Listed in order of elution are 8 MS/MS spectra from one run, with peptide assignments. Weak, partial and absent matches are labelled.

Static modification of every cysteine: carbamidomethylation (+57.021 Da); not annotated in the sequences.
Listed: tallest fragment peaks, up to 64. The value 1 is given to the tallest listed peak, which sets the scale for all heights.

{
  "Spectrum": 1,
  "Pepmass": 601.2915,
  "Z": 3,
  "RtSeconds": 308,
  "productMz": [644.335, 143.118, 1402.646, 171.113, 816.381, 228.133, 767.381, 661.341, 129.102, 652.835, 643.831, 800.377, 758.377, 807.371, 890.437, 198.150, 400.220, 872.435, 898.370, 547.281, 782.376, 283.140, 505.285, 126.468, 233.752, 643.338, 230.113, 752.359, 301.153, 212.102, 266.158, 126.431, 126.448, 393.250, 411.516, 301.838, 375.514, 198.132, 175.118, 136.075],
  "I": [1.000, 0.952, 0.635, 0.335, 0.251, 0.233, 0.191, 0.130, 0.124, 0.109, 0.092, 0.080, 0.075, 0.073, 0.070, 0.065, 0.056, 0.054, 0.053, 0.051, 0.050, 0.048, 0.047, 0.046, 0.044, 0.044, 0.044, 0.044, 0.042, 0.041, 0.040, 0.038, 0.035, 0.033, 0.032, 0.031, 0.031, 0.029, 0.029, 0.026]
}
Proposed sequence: AVGATPAAHKSS(ph)PPSTSR, probability 0.75; else AVGATPAAHKS(ph)SPPSTSR, probability 0.15
Fragment assignments, taking the likeliest candidate: 175.118 y1, 547.281 y5, 644.335 y6, 898.370 y8, 1402.646 y13, 752.359 y14++, 816.381 y16++, 171.113 b2, 228.133 b3, 400.220 b5, 800.377 y8-H3PO4, 652.835 y13-H3PO4++, 767.381 y16-H3PO4++, 807.371 y16-H2O++, 143.118 a2, 212.102 internal GAT-H2O, 230.113 internal GAT, 505.285 internal PAAHK

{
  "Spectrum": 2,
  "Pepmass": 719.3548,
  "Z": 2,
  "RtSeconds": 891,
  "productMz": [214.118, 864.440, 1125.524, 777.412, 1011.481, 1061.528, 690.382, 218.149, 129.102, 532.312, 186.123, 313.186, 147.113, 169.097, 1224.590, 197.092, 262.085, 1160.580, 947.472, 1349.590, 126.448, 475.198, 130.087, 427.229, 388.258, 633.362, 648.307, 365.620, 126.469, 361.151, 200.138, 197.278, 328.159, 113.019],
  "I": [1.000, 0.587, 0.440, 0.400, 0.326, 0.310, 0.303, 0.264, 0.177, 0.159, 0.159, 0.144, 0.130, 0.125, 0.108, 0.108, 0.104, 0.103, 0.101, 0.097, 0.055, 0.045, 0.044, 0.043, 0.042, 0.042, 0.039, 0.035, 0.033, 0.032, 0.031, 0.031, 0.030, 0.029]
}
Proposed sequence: VNVNM(ox)SSGTGSGIAK, probability 0.99
Fragment assignments: 147.113 y1, 218.149 y2, 388.258 y4, 532.312 y6, 633.362 y7, 690.382 y8, 777.412 y9, 864.440 y10, 1011.481 y11, 1125.524 y12, 1224.590 y13, 214.118 b2, 313.186 b3, 427.229 b4, 129.102 y1-H2O, 130.087 y1-NH3, 200.138 y2-H2O, 1061.528 y12-CH4SO, 197.092 b2-NH3, 186.123 a2, 262.085 internal NM(ox), 475.198 internal NVNM(ox)

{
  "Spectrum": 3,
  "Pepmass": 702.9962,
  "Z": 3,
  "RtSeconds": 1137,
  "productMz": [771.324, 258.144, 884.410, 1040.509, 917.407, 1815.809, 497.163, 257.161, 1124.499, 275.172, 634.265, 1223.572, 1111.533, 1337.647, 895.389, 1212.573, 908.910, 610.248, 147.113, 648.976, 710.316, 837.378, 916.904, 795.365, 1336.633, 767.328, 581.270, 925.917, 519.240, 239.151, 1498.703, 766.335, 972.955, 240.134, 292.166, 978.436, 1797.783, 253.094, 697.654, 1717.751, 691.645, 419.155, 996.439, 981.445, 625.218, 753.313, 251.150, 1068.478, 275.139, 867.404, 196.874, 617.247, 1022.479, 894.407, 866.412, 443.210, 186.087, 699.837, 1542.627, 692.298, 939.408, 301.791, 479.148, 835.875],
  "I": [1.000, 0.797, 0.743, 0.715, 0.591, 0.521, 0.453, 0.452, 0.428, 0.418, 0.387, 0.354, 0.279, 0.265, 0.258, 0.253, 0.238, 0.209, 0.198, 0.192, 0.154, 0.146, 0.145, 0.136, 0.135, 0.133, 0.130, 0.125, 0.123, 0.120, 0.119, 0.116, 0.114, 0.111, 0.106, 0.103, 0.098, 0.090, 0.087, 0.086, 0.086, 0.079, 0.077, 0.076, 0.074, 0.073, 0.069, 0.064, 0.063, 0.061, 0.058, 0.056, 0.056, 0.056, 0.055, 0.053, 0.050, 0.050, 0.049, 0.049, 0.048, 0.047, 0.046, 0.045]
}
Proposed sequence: YKD(-h2o)GYTGQTAGVLHDEDQK, probability 0.65; else YKDGYT(-h2o)GQTAGVLHDEDQK, probability 0.20
Fragment assignments, taking the likeliest candidate: 147.113 y1, 275.172 y2, 519.240 y4, 634.265 y5, 771.324 y6, 884.410 y7, 1040.509 y9, 1111.533 y10, 1212.573 y11, 1498.703 y14, 1815.809 y17, 292.166 b2, 710.316 b6, 767.328 b7, 895.389 b8, 996.439 b9, 1124.499 b11, 1223.572 b12, 1336.633 b13, 1717.751 b16, 916.904 b17++, 257.161 y2-H2O, 258.144 y2-NH3, 617.247 y5-NH3, 753.313 y6-H2O, 866.412 y7-H2O, 1022.479 y9-H2O, 1797.783 y17-H2O, 275.139 b2-NH3, 186.087 b3-H2O++, 692.298 b6-H2O, 978.436 b9-H2O, 251.150 internal LH, 253.094 internal HD, 419.155 internal D(-h2o)GYT, 497.163 internal HDED

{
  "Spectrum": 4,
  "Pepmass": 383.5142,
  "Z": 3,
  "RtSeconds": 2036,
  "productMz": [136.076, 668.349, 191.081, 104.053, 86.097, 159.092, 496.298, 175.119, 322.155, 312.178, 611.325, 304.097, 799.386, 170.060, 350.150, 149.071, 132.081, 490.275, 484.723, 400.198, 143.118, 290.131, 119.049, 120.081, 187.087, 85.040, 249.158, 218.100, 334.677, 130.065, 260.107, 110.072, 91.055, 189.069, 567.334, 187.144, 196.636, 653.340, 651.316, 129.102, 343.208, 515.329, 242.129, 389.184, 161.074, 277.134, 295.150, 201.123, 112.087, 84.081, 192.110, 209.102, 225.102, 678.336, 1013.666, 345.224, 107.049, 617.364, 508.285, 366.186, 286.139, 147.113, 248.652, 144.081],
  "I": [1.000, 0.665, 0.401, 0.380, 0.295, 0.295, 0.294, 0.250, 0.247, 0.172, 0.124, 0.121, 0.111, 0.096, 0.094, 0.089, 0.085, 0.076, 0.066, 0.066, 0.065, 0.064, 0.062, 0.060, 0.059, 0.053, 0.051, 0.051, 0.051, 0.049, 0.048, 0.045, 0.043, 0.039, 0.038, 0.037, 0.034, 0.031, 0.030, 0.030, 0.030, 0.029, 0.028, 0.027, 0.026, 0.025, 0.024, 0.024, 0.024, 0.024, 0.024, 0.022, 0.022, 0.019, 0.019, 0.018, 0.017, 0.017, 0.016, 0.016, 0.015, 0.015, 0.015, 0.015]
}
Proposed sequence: YWMGDIAHR, probability 0.99
Fragment assignments: 175.119 y1, 312.178 y2, 192.110 y3++, 496.298 y4, 248.652 y4++, 611.325 y5, 668.349 y6, 334.677 y6++, 799.386 y7, 400.198 y7++, 350.150 b2, 295.150 y2-NH3, 366.186 y3-NH3, 651.316 y6-NH3, 484.723 y8-NH3++, 322.155 a2, 161.074 internal MG-CO, 189.069 internal MG, 209.102 internal AH, 286.139 internal GDI, 304.097 internal MGD, 86.097 imm. L/I, 104.053 imm. M, 110.072 imm. H, 112.087 imm. R-NH3, 136.076 imm. Y, 159.092 imm. W

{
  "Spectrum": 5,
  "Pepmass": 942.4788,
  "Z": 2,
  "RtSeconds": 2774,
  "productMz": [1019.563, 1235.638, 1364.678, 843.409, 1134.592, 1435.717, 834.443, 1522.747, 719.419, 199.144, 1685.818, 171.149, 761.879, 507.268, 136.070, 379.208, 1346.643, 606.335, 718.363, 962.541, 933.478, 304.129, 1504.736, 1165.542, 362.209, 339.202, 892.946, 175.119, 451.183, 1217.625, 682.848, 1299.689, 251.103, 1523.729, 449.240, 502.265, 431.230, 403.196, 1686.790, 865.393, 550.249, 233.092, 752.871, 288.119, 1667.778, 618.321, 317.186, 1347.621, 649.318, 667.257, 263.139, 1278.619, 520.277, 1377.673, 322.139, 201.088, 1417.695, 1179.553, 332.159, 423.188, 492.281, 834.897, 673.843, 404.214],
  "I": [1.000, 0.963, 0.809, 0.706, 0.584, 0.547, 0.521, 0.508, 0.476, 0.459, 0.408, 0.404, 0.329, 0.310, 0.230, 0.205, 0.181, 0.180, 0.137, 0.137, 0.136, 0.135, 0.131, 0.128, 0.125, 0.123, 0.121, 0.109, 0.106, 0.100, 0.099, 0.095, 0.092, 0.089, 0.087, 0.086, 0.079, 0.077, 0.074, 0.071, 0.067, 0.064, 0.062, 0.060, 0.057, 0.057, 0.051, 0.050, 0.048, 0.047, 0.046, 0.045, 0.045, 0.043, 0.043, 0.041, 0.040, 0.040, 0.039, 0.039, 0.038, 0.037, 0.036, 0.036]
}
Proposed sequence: VVYSAETDGKDLVQGFR, probability 0.99
Fragment assignments: 175.119 y1, 379.208 y3, 507.268 y4, 606.335 y5, 719.419 y6, 834.443 y7, 962.541 y8, 1019.563 y9, 1134.592 y10, 1235.638 y11, 618.321 y11++, 1364.678 y12, 682.848 y12++, 1435.717 y13, 718.363 y13++, 1522.747 y14, 761.879 y14++, 1685.818 y15, 843.409 y15++, 892.946 y16++, 199.144 b2, 362.209 b3, 449.240 b4, 520.277 b5, 649.318 b6, 865.393 b8, 1165.542 b11, 1278.619 b12, 1217.625 y11-H2O, 673.843 y12-H2O++, 1417.695 y13-H2O, 1504.736 y14-H2O, 752.871 y14-H2O++, 834.897 y15-NH3++, 431.230 b4-H2O, 502.265 b5-H2O, 171.149 a2, 492.281 a5, 933.478 prec-H2O++, 201.088 internal AE, 233.092 internal YS-H2O, 251.103 internal YS, 263.139 internal VY, 288.119 internal SAE, 304.129 internal YSA-H2O, 322.139 internal YSA, 451.183 internal YSAE

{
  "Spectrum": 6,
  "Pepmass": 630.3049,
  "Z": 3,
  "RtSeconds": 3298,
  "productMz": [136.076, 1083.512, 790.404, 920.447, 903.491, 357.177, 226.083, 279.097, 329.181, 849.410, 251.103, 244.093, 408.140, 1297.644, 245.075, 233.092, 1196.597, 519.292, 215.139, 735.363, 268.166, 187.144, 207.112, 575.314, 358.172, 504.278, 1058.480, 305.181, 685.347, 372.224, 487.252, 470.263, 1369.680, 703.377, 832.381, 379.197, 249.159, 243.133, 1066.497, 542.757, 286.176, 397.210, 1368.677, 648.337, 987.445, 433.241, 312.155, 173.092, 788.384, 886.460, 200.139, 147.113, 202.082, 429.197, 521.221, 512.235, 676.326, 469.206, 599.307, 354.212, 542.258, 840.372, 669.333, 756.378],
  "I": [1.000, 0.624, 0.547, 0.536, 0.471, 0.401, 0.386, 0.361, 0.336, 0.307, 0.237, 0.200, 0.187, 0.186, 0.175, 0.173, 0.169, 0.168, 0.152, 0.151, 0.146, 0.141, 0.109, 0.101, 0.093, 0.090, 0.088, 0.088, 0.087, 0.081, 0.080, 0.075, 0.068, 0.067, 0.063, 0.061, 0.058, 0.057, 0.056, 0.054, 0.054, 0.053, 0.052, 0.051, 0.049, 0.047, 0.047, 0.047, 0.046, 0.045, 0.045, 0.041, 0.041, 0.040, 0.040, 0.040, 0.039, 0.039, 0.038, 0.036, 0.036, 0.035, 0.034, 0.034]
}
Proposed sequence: YDELATLYANSEFKD(-h2o)K, probability 0.90
Fragment assignments: 147.113 y1, 372.224 y3, 519.292 y4, 648.337 y5, 735.363 y6, 849.410 y7, 920.447 y8, 1083.512 y9, 542.258 y9++, 1196.597 y10, 1297.644 y11, 1368.677 y12, 279.097 b2, 408.140 b3, 521.221 b4, 354.212 y3-H2O, 832.381 y7-NH3, 676.326 y12-NH3++, 788.384 b7-H2O, 251.103 a2, 173.092 internal AT, 187.144 internal TL-CO, 202.082 internal NS, 215.139 internal TL, 243.133 internal EL, 245.075 internal DE, 268.166 internal LAT-H2O, 286.176 internal LAT, 429.197 internal DELA, 136.076 imm. Y, 1369.680 y12 iso1

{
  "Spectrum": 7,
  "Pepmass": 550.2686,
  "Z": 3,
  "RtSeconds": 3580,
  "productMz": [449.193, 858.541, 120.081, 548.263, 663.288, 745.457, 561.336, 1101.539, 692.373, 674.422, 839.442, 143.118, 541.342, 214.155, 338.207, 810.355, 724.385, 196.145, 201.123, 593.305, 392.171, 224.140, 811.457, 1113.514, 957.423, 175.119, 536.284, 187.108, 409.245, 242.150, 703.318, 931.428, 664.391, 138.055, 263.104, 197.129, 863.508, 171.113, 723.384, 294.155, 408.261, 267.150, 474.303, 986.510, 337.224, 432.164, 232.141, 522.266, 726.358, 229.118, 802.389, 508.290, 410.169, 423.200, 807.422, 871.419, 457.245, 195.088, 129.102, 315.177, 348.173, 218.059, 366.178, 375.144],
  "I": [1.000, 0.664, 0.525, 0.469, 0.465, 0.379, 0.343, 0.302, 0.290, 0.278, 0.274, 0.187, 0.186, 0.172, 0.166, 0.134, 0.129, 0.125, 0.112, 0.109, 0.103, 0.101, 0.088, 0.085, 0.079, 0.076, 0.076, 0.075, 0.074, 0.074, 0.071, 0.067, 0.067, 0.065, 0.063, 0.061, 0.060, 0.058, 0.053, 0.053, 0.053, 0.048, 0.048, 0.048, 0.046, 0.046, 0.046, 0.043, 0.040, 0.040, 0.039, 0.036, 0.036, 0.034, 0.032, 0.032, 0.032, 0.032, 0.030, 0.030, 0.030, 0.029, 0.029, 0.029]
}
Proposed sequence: GLEVHGVFFDVGCGR, probability 0.75
Fragment assignments: 175.119 y1, 232.141 y2, 392.171 y3, 449.193 y4, 548.263 y5, 663.288 y6, 810.355 y7, 957.423 y8, 1113.514 y10, 171.113 b2, 536.284 b5, 593.305 b6, 692.373 b7, 839.442 b8, 986.510 b9, 1101.539 b10, 375.144 y3-NH3, 432.164 y4-NH3, 143.118 a2, 508.290 a5, 195.088 internal HG, 201.123 internal EV-CO, 218.059 internal GC, 229.118 internal EV, 263.104 internal FD, 294.155 internal VHG, 366.178 internal EVH, 410.169 internal FFD, 423.200 internal EVHG, 120.081 imm. F

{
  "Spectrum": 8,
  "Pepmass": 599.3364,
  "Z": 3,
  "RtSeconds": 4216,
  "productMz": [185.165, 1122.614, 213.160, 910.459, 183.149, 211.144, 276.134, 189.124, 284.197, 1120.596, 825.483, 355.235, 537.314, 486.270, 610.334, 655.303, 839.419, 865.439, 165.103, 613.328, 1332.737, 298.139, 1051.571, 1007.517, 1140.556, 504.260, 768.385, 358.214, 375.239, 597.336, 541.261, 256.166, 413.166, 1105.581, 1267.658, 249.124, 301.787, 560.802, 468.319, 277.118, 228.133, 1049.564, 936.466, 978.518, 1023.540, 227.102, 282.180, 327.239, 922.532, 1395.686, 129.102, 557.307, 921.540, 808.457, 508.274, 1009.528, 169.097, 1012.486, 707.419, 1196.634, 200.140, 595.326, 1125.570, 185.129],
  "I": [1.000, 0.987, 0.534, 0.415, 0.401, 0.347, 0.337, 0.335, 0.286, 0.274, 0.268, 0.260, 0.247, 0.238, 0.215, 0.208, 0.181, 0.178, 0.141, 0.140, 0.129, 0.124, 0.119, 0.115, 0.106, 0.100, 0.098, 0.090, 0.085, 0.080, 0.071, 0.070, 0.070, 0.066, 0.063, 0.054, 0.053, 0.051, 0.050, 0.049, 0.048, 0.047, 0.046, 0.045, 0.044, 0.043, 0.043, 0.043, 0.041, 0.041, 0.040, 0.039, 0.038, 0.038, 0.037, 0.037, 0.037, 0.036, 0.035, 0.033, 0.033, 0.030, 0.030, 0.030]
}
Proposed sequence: VIAAINKDPEAPIFQVA, probability 0.99
Fragment assignments: 189.124 y2, 213.160 b2, 284.197 b3, 355.235 b4, 468.319 b5, 825.483 b8, 922.532 b9, 1051.571 b10, 1122.614 b11, 610.334 b12++, 1332.737 b13, 1196.634 y11-H2O, 808.457 b8-NH3, 1105.581 b11-NH3, 185.165 a2, 327.239 a4, 169.097 internal AP, 183.149 internal PI-CO, 185.129 internal IA, 200.140 internal IN-CO, 211.144 internal PI, 227.102 internal PE, 228.133 internal IN, 256.166 internal IAA, 276.134 internal FQ, 282.180 internal API, 298.139 internal PEA, 358.214 internal PIF, 413.166 internal DPEA, 486.270 internal PIFQ, 508.274 internal PEAPI

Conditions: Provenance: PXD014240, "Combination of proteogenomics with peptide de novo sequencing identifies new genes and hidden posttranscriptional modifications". Source organism: Sordaria macrospora. Conditions of this sample: strain: R19027 (wild type); genotype: wild type; genome: PRJNA391581; material: mycelium; time: 7 days; medium: BMM liquid medium; method: trypsin digestion, pH 8. Proteolytic enzyme: trypsin.